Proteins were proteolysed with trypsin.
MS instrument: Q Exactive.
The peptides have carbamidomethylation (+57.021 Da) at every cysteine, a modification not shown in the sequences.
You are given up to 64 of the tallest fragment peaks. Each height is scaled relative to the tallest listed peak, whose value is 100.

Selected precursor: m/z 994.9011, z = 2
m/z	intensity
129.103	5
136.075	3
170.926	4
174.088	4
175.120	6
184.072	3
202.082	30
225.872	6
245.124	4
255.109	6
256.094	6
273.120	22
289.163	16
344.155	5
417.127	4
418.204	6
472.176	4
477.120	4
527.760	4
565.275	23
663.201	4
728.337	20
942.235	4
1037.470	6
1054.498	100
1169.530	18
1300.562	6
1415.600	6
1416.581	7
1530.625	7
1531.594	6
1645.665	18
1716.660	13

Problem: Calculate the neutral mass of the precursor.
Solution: It comes to 1987.788 Da, via (m/z − 1.00728) × 2.

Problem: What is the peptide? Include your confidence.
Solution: NSAADDDMDPTQYFENR (0.99)

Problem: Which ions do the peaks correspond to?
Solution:
- imm Y, 136.08
- a2, 174.09
- y1, 175.12
- b2-H2O, 184.07
- b2, 202.08
- a3, 245.12
- b3-H2O, 255.11
- b3-NH3, 256.09
- b3, 273.12
- y2, 289.16
- b4, 344.16
- int. ADDD, 417.13
- y3, 418.20
- y8²⁺, 527.76
- y4, 565.28
- y5, 728.34
- y8-NH3, 1037.47
- y8, 1054.50
- y9, 1169.53
- y10, 1300.56
- y11, 1415.60
- y12, 1530.63
- y13, 1645.67
- y14, 1716.66

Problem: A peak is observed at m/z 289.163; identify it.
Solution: The signal at m/z 289.163 is annotated y2: the last 2 residues (NR), charge 1+.

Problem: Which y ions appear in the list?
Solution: y1, y2, y3, y4, y5, y8, y9, y10, y11, y12, y13 and y14.